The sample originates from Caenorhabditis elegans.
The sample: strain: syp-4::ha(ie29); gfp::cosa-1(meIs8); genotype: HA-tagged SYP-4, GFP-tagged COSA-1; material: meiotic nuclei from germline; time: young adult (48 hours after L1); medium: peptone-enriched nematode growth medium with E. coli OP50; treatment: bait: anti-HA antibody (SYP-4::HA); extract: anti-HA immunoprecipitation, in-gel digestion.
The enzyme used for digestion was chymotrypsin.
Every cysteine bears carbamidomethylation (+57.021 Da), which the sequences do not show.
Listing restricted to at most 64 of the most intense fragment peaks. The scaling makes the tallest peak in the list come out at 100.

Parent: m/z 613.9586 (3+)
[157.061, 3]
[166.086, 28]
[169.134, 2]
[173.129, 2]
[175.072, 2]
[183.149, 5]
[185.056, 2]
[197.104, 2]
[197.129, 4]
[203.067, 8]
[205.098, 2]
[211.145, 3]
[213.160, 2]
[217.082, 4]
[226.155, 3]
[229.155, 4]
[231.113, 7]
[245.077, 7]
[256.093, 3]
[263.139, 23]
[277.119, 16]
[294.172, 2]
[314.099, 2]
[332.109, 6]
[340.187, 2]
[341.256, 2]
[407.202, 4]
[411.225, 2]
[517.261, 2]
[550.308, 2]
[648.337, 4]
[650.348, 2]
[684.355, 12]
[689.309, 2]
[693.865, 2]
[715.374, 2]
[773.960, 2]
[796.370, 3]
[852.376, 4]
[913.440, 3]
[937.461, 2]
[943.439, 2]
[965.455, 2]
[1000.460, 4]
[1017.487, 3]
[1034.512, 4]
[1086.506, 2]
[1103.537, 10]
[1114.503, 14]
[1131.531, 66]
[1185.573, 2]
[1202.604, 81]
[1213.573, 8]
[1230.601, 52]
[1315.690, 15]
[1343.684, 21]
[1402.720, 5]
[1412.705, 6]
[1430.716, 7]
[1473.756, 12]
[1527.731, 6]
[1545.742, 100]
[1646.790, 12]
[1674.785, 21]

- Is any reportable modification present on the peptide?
  No, none to report.

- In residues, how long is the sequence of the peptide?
  Number of residues: 16.

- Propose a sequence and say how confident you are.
  GRAQRDEFGNVISDEF, probability 99%

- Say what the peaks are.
  1545.742 is b14+ | 1202.604 is a11+ | 1131.531 is b10+ | 1230.601 is b11+ | 166.086 is y1+ | 1674.785 is b15+ | 1343.684 is b12+ | 277.119 is y2-H2O+ | 1315.690 is a12+ | 1114.503 is b10-NH3+ | 1646.790 is a15+ | 684.355 is b6+ | 1103.537 is a10+ | 203.067 is internal SD | 1213.573 is b11-NH3+ | 1430.716 is b13+ | 245.077 is internal DE | 1412.705 is b13-H2O+ | 332.109 is internal SDE | 1527.731 is b14-H2O+ | 1402.720 is a13+ | 407.202 is b7++ | 217.082 is internal DE-CO | 1000.460 is b9-NH3+ | 796.370 is b7-NH3+ | 1017.487 is b9+ | 197.104 is b2-NH3+ | 175.072 is internal SD-CO | 314.099 is internal SDE-H2O | 943.439 is b8-NH3+ | 205.098 is internal FG | 185.056 is internal SD-H2O | 213.160 is internal VI